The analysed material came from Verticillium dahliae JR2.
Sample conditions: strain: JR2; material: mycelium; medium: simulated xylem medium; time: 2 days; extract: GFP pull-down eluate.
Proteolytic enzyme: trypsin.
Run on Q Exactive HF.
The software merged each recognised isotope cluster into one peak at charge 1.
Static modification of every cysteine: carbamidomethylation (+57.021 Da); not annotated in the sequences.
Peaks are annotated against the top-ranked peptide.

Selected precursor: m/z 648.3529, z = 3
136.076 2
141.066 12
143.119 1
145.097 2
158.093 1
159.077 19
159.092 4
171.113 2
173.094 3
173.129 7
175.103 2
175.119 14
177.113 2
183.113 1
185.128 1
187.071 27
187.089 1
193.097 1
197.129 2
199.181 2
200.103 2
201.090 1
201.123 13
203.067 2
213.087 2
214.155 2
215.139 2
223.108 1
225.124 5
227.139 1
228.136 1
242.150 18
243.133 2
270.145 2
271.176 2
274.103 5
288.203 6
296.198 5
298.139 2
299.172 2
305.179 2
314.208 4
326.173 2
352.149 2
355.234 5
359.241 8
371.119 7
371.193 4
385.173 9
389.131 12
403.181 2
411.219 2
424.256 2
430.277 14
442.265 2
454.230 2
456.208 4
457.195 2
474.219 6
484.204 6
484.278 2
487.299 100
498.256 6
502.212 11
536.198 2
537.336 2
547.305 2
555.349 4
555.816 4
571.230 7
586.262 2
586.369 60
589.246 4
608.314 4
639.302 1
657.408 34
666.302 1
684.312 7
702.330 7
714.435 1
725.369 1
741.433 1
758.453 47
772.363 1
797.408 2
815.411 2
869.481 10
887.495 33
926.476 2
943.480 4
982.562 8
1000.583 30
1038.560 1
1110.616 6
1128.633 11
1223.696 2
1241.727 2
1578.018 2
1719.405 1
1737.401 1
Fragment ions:
175.119 → y1
288.203 → y2
359.241 → y3
430.277 → y4
487.299 → y5
586.369 → y6
657.408 → y7
758.453 → y8
887.495 → y9
1000.583 → y10
1128.633 → y11
1241.727 → y12
187.071 → b2
274.103 → b3
389.131 → b4
502.212 → b5
589.246 → b6
702.330 → b7
815.411 → b8
943.480 → b9
158.093 → y1-NH3
271.176 → y2-NH3
741.433 → y8-NH3
869.481 → y9-H2O
982.562 → y10-H2O
555.816 → y11-H2O 2+
371.119 → b4-H2O
484.204 → b5-H2O
797.408 → b8-H2O
159.077 → a2
474.219 → a5
143.119 → internal-AV-CO
145.097 → internal-TA-CO
171.113 → internal-AV
173.094 → internal-TA
173.129 → internal-IS-CO
183.113 → internal-IS-H2O
185.128 → internal-AI
200.103 → internal-GAA
201.123 → internal-IS
203.067 → internal-SD
214.155 → internal-IQ-CO
215.139 → internal-LE-CO
225.124 → internal-LE-H2O
228.136 → internal-AVG
242.150 → internal-IQ
243.133 → internal-LE
296.198 → internal-ISI-H2O
299.172 → internal-AVGA
314.208 → internal-ISI
355.234 → internal-IIQ
371.193 → internal-QLE
403.181 → internal-SDIS
442.265 → internal-SIIQ
484.278 → internal-IQLE
Candidate: GESDISIIQLETAVGAAIR
ID confidence: 0.99
Monoisotopic mass: 1942.0371 Da; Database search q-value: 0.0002; Order taken from the database: G1-E2